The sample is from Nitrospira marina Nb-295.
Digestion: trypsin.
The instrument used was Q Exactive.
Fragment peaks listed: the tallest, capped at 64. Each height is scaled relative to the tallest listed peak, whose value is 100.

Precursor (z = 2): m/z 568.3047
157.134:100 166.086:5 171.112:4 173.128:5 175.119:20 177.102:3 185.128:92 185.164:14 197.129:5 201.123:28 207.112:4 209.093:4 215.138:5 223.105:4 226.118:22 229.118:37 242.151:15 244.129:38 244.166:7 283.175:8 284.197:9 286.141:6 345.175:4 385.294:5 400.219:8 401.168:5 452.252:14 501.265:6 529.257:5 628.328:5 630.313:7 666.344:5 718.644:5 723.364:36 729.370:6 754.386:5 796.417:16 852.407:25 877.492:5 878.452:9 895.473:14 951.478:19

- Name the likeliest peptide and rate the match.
  AIVEGVDKTGF [0.99]

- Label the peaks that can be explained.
  157.134 a2, 166.086 y1, 185.128 b2, 201.123 internal-VE-CO, 223.105 y2, 229.118 internal-VE, 244.129 internal-DK, 284.197 b3, 286.141 internal-VEG, 345.175 internal-DKT, 400.219 internal-GVDK, 401.168 internal-EGVD, 452.252 y4, 666.344 y6, 723.364 y7, 852.407 y8, 895.473 b9-H2O, 951.478 y9

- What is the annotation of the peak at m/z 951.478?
  m/z 951.478: y9, the last 9 residues (VEGVDKTGF), charge 1+.

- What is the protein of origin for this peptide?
  Nitrite oxidoreductase beta subunit (nxrB, U6BKS5), residues 136 to 146.

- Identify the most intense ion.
  m/z 157.134 = a2; the first 2 residues (AI), charge 1+, minus CO.

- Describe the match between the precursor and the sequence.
  Theory gives m/z 568.3033; the error is then +2.4 ppm.